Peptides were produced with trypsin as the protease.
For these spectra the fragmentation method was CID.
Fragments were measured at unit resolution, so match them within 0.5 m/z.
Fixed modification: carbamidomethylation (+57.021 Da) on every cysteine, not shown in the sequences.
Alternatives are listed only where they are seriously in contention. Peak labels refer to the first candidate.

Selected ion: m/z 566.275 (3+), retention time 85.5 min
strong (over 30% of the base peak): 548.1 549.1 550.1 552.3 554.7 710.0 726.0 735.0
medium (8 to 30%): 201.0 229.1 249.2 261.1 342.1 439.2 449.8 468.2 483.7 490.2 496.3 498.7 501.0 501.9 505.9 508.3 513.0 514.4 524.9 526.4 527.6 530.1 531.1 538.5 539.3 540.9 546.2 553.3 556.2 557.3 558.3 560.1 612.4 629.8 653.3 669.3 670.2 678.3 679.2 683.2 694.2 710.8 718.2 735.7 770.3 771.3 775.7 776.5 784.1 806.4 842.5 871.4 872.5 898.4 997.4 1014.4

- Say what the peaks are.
  - 439.2: y3 +EYK
- 552.3: y4 +I
- 683.2: y5 +M
- 770.3: y6 +S
- 898.4: y7 +Q
- 449.8: y7²⁺
- 514.4: y8²⁺ +E
- 678.3: y11²⁺ +NDV
- 735.0: y12²⁺ +L
- 229.1: b2 +DL
- 670.2: b6
- 1014.4: b9 +EQS
- 629.8: b11²⁺ +MI
- 694.2: b12²⁺ +E
- 726.0: y12-H2O²⁺
- 653.3: b6-NH3
- 342.1: b3 or y5²⁺
- 553.3: y4 isotope
- 771.3: y6 isotope

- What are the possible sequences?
  DLLNDVEQSMIEYK, very high

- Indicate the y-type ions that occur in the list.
  y3, y4, y5, y6, y7, y8, y11 and y12.

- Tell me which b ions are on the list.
  b2, b6, b9, b11 and b12.

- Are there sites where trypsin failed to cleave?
  The peptide contains none.

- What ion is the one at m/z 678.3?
  For m/z 678.3, the assignment is y11²⁺: the last 11 residues (NDVEQSMIEYK), charge 2+.